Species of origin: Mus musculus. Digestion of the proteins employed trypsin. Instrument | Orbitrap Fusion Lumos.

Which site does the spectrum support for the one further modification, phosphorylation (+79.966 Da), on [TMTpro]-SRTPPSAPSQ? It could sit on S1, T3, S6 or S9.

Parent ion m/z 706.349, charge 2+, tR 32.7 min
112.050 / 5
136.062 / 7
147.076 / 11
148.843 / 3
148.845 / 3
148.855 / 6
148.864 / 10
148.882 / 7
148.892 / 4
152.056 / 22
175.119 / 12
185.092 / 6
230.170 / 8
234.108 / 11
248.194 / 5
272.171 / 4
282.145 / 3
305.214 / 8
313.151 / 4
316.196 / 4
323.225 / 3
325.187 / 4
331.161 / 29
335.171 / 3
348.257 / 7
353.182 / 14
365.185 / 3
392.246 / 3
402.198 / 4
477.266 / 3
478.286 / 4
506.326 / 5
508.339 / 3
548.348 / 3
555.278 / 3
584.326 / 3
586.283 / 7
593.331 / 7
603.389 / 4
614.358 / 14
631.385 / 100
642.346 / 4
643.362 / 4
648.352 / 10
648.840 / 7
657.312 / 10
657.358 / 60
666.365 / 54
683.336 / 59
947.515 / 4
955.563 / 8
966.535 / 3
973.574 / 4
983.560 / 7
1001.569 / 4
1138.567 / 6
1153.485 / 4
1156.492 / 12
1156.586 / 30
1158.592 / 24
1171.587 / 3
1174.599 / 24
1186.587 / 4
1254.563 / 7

T3 is the site: [TMTpro]-SRT[Phospho]PPSAPSQ. Putting the modification on T3 matches b1 at 392.246 and b2 at 548.348; putting it on S1 does not. Agreement with y6 at 586.283 and y7 at 683.336 is found for T3 but not for S6. The site that agrees with y2 at 234.108, y3 at 331.161 and y7 at 683.336 is T3 and not S9.

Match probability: 98%
What each peak is: 147.076 y1; 185.092 PS internal; 234.108 y2; 282.145 PPS internal; 305.214 cleaved tag; 313.151 y3-H2O; 331.161 y3; 353.182 PPSA internal; 392.246 b1; 402.198 y4; 548.348 b2; 584.326 b9-H3PO4 2+; 586.283 y6; 631.385 b3-H3PO4; 657.358 parent-H3PO4 2+; 683.336 y7; 983.560 b7-H3PO4